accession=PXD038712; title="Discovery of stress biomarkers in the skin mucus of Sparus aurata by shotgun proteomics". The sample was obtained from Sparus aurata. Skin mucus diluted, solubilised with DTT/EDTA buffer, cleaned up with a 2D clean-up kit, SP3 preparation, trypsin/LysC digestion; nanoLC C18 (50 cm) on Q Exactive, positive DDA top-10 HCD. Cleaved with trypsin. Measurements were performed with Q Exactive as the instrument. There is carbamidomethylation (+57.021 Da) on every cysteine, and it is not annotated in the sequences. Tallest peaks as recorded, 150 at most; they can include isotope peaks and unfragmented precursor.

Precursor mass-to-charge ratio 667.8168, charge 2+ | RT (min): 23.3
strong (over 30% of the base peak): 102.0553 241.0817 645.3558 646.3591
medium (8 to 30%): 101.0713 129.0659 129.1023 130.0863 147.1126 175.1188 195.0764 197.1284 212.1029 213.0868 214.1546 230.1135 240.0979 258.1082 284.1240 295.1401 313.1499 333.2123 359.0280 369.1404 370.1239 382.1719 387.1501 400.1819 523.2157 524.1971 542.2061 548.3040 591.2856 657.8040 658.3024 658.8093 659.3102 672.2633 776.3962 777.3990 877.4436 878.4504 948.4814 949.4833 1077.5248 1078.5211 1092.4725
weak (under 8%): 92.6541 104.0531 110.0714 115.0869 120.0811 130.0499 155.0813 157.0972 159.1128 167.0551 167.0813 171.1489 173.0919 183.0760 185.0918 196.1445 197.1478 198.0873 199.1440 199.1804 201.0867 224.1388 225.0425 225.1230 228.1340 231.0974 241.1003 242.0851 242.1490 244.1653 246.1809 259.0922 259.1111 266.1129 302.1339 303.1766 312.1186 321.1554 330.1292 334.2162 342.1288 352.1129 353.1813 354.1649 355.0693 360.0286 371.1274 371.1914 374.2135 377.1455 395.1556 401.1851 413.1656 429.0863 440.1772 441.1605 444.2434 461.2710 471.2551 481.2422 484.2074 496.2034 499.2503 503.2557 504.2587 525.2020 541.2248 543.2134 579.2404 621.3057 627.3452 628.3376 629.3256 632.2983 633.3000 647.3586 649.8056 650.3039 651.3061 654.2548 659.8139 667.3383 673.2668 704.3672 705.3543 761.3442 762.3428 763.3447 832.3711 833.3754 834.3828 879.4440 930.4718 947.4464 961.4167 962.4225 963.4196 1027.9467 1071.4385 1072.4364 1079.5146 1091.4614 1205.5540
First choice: QEEATMPSQSVK
Confidence in the match: 99%
Modified residues: none | Molecular formula: C54H91N15O22S | Precursor error: +0.5 ppm | Explained intensity: 62% | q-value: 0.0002
Marked peaks:
a_1: 101.0713
E immonium: 102.0553
M immonium: 104.0531
y_1-H2O: 129.1023
y_1-NH3: 130.0863
y_1: 147.1126
int AT-H2O: 155.0813
int PS-CO: 157.0972
int PS-H2O: 167.0813
int AT: 173.0919
int EA-H2O: 183.0760
int PS: 185.0918
int EA: 201.0867
a_2: 230.1135
int EE-CO: 231.0974
b_2-H2O: 240.0979
b_2-NH3: 241.0817
b_2-H2O isotope: 241.1003
b_2-NH3 isotope: 242.0851
y_2: 246.1809
b_2: 258.1082
int EE: 259.0922
b_2 isotope: 259.1111
int EAT-H2O: 284.1240
int PSQ-H2O: 295.1401
int EAT: 302.1339
int EEA-H2O: 312.1186
int PSQ: 313.1499
int EEA: 330.1292
y_3: 333.2123
y_3 isotope: 334.2162
b_3-H2O: 369.1404
b_3-NH3: 370.1239
b_3-NH3 isotope: 371.1274
b_3: 387.1501
int PSQS: 400.1819
int ATMP: 401.1851
b_4-H2O: 440.1772
b_4-NH3: 441.1605
y_4-NH3: 444.2434
y_4: 461.2710
int PSQSV: 499.2503
b_5-H2O: 541.2248
b_5-NH3: 542.2061
b_5-NH3 isotope: 543.2134
y_5: 548.3040
y_6-H2O: 627.3452
y_6: 645.3558
y_6 isotope: 646.3591
y_6 2nd isotope: 647.3586
precursor-H2O++: 658.8093
precursor-H2O++ isotope: 659.3102
precursor-H2O++ 2nd isotope: 659.8139
b_6-H2O: 672.2633
b_6-H2O isotope: 673.2668
y_7: 776.3962
y_7 isotope: 777.3990
y_8: 877.4436
y_8 isotope: 878.4504
y_9-H2O: 930.4718
y_9: 948.4814
y_9 isotope: 949.4833
b_10-H2O: 1071.4385
b_10-H2O isotope: 1072.4364
y_10: 1077.5248
y_10 isotope: 1078.5211